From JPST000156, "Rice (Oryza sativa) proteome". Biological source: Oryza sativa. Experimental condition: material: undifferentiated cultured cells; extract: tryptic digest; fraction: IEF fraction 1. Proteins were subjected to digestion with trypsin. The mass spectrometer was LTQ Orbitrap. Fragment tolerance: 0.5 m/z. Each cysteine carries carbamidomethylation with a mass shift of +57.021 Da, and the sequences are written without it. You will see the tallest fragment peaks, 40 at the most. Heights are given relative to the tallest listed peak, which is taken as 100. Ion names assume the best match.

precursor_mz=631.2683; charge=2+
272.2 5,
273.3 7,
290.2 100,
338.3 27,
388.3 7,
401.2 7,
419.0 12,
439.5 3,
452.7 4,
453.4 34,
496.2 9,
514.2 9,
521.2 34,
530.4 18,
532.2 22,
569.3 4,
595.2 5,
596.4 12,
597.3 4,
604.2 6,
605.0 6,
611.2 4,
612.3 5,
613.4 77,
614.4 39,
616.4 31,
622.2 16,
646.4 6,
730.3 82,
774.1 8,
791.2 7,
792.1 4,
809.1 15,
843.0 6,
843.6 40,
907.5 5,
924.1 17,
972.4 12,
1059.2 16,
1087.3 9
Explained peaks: 338.3: y(2); 453.4: y(3); 616.4: y(4); 730.3: y(5); 843.6: y(6); 972.4: y(7); 1059.2: y(8); 530.4: y(8)²⁺; 290.2: b(3); 419.0: b(4); 532.2: b(5); 646.4: b(6); 809.1: b(7); 924.1: b(8); 1087.3: b(9); 272.2: b(3)-H2O; 401.2: b(4)-H2O; 514.2: b(5)-H2O; 791.2: b(7)-H2O; 907.5: b(8)-NH3; 622.2: precursor-H2O²⁺; 792.1: b(7)-H2O iso1
Assignment: DSSELNYDYR (99%)
Mods: none; Calculated mass: 1260.5259 Da; Error: -3.0 ppm; Intensity explained: 67%; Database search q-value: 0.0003; Observed mass: 1260.522 Da